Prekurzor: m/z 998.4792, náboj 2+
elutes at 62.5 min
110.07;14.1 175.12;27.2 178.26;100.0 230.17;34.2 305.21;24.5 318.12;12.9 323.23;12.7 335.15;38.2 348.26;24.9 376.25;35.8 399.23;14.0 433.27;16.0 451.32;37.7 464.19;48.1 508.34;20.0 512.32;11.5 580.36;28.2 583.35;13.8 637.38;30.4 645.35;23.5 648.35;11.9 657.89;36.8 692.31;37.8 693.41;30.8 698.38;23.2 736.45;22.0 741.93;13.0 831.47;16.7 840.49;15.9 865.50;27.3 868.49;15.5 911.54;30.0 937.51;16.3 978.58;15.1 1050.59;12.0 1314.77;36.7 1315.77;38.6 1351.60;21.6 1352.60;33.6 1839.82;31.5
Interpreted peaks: 464.19 -> y3; 335.15 -> y2; 692.31 -> y5; 376.25 -> b1; 1352.60 -> y11 M+1; 175.12 -> y1; 348.26 -> a1; 305.21 -> whole tag; 645.35 -> b4; 1351.60 -> y11; 433.27 -> b2; 318.12 -> y2-NH3; 512.32 -> b3-H2O
Best candidate: [TMTpro]-AGPDLASC[Carbamidomethyl]LDIDEC[Carbamidomethyl]R
Estimated probability: 0.99
Lower-ranked matches: none
Elemental formula: C75[13C]7H135N21[15N]2O30S2 | Mass error: +3.8 ppm | Bonds covered: 7 of 14 | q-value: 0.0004 | From protein: Latent-transforming growth factor beta-binding protein 4 (Ltbp4, Q8K4G1) | Species: Mus musculus | Neutral mass: 1994.944 Da

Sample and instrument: The specimen is from Mus musculus. Recorded for this sample: material: heart. Enzymatic digestion was performed using trypsin. Measured on Orbitrap Fusion Lumos (HCD).